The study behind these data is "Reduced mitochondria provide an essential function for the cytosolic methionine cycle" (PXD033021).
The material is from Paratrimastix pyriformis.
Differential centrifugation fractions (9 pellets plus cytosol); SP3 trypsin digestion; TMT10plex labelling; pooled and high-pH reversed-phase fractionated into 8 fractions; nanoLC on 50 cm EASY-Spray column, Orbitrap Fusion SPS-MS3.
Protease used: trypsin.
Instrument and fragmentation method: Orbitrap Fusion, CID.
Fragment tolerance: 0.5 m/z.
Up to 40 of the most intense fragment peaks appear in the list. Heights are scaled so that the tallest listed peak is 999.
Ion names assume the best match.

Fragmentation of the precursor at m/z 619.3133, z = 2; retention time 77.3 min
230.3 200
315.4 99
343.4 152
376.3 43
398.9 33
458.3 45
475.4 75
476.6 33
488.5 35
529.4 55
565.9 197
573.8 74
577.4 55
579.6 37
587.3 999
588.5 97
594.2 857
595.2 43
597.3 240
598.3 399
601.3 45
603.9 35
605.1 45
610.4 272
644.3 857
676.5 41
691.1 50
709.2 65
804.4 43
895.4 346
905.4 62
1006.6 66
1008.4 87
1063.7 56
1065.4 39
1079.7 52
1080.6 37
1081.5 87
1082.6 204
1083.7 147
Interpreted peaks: 644.3 is b3, 594.2 is y5, 895.4 is y7, 610.4 is p-H2O²⁺, 343.4 is b1, 315.4 is a1, 1006.6 is b6, 709.2 is y6, 905.4 is b5, 529.4 is b2, 577.4 is y5-NH3, 595.2 is y5+i, 804.4 is b4
Proposed sequence: [+229.1629]-IWDC[+57.0215]TTGR, 99%
Modified residues: a TMT 6/10/11-plex tag on the N-terminus and carbamidomethylation on C4
Chemical formula: C50[13C]4H85N14[15N]O16S
Theoretical neutral mass: 1236.6124 Da
Precursor error: -0.3 ppm
Share of listed intensity explained: 46%
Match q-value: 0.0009
Source protein: Uncharacterized protein (PAPYR_2042, A0ABQ8UQP7)
Protein positions: 241-248
Taxon: Paratrimastix pyriformis
Measured neutral mass: 1236.612 Da